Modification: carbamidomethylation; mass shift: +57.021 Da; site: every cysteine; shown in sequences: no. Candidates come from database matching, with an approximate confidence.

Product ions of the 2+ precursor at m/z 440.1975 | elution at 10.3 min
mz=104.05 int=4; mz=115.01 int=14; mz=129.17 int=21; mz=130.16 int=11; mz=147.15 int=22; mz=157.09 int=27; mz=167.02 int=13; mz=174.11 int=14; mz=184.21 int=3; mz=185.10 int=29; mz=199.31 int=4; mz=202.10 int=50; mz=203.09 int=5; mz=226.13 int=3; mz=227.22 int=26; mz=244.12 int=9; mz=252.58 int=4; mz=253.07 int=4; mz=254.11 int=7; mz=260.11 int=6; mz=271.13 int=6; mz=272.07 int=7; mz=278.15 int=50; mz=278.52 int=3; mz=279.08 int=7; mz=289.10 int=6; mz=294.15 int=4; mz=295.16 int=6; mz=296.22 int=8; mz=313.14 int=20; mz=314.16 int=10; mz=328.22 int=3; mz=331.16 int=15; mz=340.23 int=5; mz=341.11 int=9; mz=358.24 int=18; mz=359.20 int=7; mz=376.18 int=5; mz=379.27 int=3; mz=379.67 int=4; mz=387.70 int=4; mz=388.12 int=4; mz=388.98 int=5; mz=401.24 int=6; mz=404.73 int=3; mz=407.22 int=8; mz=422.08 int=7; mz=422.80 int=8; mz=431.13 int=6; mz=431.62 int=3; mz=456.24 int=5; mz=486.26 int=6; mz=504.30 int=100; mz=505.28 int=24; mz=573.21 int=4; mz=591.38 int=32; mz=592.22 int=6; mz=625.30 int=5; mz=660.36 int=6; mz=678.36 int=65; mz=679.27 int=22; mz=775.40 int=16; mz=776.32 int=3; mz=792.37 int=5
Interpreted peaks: {"147.15": "y1", "278.15": "y2", "407.22": "y3", "504.30": "y4", "591.38": "y5", "296.22": "y5^2+", "678.36": "y6", "792.37": "y7", "202.10": "b2", "289.10": "b3", "376.18": "b4", "129.17": "y1-18", "486.26": "y4-18", "573.21": "y5-18", "660.36": "y6-18", "775.40": "y7-17", "185.10": "b2-17", "271.13": "b3-18", "272.07": "b3-17", "358.24": "b4-18", "456.24": "b5-17", "174.11": "a2", "104.05": "immonium M", "505.28": "y4 isotope", "592.22": "y5 isotope", "679.27": "y6 isotope", "776.32": "y7-17 isotope"}
Peptide call: SNSSPEMK (very high, 99%)
Monoisotopic mass: 878.3804 Da; Precursor mass error: +0.1 ppm; Protein's organism: Mus musculus

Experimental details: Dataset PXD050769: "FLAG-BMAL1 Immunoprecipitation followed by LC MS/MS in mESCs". The sample under study is from Mus musculus. Sample details: strain: embryonic stem cells; material: nuclear extract; genotype: FLAG-BMAL1 expressing; treatment: anti-FLAG immunoprecipitation; extract: anti-FLAG pull-down, on-bead tryptic digest. Protease for the digest: trypsin. Spectra were recorded on LTQ Orbitrap using HCD fragmentation. Fragment tolerance: 0.5 m/z.